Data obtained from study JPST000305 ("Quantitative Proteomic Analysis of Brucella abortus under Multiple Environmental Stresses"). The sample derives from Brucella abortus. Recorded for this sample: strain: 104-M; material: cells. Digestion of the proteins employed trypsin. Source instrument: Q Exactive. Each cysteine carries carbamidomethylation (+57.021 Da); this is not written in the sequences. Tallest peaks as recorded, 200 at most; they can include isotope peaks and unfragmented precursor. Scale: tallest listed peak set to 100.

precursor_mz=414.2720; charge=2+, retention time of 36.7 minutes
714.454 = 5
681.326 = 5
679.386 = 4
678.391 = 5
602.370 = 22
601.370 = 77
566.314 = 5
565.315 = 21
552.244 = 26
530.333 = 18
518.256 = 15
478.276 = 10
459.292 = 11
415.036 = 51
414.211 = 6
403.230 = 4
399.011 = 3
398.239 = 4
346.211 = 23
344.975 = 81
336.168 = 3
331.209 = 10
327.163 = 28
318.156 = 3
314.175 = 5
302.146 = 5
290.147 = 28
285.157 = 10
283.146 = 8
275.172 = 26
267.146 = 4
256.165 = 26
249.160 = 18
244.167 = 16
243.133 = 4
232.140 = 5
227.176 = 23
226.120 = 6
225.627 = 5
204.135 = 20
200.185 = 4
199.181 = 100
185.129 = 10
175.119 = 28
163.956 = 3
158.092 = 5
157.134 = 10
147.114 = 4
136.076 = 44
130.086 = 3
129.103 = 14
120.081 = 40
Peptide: LIAALAAGK (confidence 99%)
Modified residues: none
Molecular formula: C38H70N10O10
Calculated mass: 826.5276 Da
Share of listed intensity explained: 41%
Protein match: Ribosomal RNA small subunit methyltransferase I (rsmI, Q57FK0)
Protein positions: 91-99
Taxon: Brucella abortus
Stretches of unproven order: none
Peak labels:
129.10 → y1-H2O
130.09 → y1-NH3
147.11 → y1
199.18 → a2
200.19 → a2 iso1
204.14 → y2
227.18 → b2
256.17 → internal IAA
275.17 → y3
346.21 → y4
459.29 → y5
530.33 → y6
601.37 → y7
602.37 → y7 iso1
714.45 → y8